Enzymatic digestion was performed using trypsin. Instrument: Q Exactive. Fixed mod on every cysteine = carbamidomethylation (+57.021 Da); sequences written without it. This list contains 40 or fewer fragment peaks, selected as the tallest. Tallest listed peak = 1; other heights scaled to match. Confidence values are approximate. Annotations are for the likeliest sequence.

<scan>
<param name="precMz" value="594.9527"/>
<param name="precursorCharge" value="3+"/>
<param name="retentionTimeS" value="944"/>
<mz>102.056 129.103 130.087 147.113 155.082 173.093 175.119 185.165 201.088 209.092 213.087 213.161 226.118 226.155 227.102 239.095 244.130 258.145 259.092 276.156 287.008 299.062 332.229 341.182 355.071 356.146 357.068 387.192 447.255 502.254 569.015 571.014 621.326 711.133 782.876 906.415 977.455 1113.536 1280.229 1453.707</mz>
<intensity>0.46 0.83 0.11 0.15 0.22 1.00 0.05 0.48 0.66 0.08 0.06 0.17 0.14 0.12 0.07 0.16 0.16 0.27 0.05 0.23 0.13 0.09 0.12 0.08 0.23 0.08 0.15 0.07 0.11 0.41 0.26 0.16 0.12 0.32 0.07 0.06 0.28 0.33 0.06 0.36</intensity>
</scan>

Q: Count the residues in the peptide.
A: 15 amino acid residues.

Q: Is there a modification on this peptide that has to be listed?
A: No, there is none to report.

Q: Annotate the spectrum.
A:
147.113 → y1
276.156 → y2
502.254 → y4
1113.536 → y9
621.326 → y10++
1453.707 → y12
201.088 → b2
129.103 → y1-H2O
130.087 → y1-NH3
258.145 → y2-H2O
387.192 → y3-H2O
782.876 → y13-H2O++
173.093 → a2
209.092 → internal EP-H2O
213.087 → internal PD
226.155 → internal KP
227.102 → internal EP
244.130 → internal DK
259.092 → internal EE
341.182 → internal PDK
356.146 → internal EEP
102.056 → imm. E

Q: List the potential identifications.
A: AEEPDKPKQEEPEEK
Est. probability: 0.99
Another precursor seems to contribute: VIADADSADGKK (2+, m/z 595.31): b2 213.161, y3 332.229, y4 447.255, y9 906.415, y10 977.455